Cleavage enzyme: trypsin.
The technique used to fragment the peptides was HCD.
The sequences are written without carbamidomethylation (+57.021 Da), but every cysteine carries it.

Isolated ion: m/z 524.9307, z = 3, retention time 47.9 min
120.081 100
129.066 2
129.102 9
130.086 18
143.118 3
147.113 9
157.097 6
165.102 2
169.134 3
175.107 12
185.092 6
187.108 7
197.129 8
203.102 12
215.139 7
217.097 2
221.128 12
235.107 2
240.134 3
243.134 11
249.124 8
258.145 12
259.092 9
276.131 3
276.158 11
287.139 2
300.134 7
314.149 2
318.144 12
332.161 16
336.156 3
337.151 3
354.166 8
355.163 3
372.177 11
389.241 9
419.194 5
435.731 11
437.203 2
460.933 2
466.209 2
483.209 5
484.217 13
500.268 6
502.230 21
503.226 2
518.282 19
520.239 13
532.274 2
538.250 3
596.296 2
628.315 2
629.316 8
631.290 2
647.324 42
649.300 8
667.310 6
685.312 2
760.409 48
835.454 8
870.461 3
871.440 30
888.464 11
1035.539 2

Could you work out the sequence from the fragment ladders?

Precursor m/z 524.9307, charge 3+, neutral mass 1571.770 Da.

y ions in order from the C-terminus, measured from water plus a proton (19.018):
y1 147.113: +128.095 = K
y2 276.158: +129.045 = E
y3 389.241: +113.083 = L/I
y4 518.282: +129.041 = E
y5 647.324: +129.042 = E
y6 760.409: +113.085 = L/I
y7 888.464: +128.055 = Q
y8 1035.539: +147.075 = F
Beyond the last y ion, up to the whole peptide (MH+): 537.24 = a stretch of undetermined residues

The b series goes from the N-terminus, and its starting value is a proton (1.007):
b2 203.102: +202.095 = a gap that fits A + M, or T + T (order open)
b4 437.203: +234.101 = a gap that fits A + Y, or F + S, or H + P (order open)
b5 538.250: +101.047 = T
b6 685.312: +147.062 = F

The steps fix (202.095 Da)(234.101 Da)TFQLEELEK, where a mass stands for residues that they leave open. Leu and Ile weigh the same, so both are written L.

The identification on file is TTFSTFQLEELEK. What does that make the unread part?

TT accounts for the 202.095 gap (calc. 202.095).
FS accounts for the 234.101 gap (calc. 234.100).
Calculated mass 1571.772 Da; observed 1571.770 Da.

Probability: 0.99
Fragment matches:
* 120.081 = imm(F)
* 760.409 = y6
* 647.324 = y5
* 871.440 = y7-NH3
* 518.282 = y4
* 130.086 = y1-NH3
* 332.161 = b3-H2O
* 520.239 = b5-H2O
* 203.102 = b2
* 175.107 = a2
* 258.145 = y2-H2O
* 318.144 = int TFS-H2O
* 221.128 = int TF-CO
* 435.731 = y7-H2O(2+)
* 888.464 = y7
* 276.158 = y2
* 372.177 = int LEE
* 243.134 = int LE
* 389.241 = y3
* 147.113 = y1
* 129.102 = y1-H2O
* 259.092 = int EE
* 629.316 = y5-H2O
* 249.124 = int TF
* 354.166 = int LEE-H2O
* 215.139 = int LE-CO
* 500.268 = y4-H2O
* 667.310 = b6-H2O
* 185.092 = b2-H2O
* 419.194 = b4-H2O
* 870.461 = y7-H2O
* 336.156 = int TFS
* 538.250 = b5
* 235.107 = int FS
* 437.203 = b4
* 685.312 = b6
* 217.097 = int FS-H2O
* 1035.539 = y8